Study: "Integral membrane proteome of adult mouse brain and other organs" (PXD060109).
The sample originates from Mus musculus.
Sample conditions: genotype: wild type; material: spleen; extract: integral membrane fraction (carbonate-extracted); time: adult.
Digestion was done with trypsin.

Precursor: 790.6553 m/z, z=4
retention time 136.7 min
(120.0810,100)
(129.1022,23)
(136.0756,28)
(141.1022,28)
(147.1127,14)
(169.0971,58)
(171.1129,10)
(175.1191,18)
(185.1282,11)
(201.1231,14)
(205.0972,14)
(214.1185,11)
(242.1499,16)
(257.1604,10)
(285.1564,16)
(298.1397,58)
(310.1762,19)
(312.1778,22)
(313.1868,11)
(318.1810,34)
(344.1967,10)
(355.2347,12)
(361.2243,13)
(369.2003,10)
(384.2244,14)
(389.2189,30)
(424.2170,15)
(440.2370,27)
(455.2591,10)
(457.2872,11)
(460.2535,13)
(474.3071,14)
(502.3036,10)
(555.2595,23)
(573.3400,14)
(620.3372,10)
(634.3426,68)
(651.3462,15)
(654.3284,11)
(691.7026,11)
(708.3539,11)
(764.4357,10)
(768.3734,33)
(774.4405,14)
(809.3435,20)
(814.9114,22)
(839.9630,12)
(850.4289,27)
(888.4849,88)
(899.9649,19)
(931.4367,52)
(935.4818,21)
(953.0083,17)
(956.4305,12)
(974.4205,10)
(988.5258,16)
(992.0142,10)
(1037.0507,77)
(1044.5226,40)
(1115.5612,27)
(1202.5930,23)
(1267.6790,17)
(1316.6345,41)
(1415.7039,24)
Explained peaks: y1 147.1127, y2 310.1762, y3 424.2170, y5 651.3462, y6 764.4357, y14^2 774.4405, y15^2 839.9630, y16^2 888.4849, y17^2 953.0083, y18^2 988.5258, y19^2 1037.0507, y19^3 691.7026, b8 974.4205, y1-18 129.1022, b7-18 809.3435, int. PAE 298.1397, int. FGL 318.1810, int. INLN 455.2591, immonium F 120.0810, immonium Y 136.0756
Top hit: QATFEYSFIPAEPMGGRPFGLVINLNYK
Certainty: 0.90
PTMs: none
Molecular formula: C148H219N35O40S
Theoretical neutral mass: 3158.5899 Da
Matched intensity: 39%
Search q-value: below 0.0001
Source protein: Translocon-associated protein subunit alpha (Ssr1, Q9CY50)
Residues the ladder does not order: Q1-F8, G15-V22, N24-L25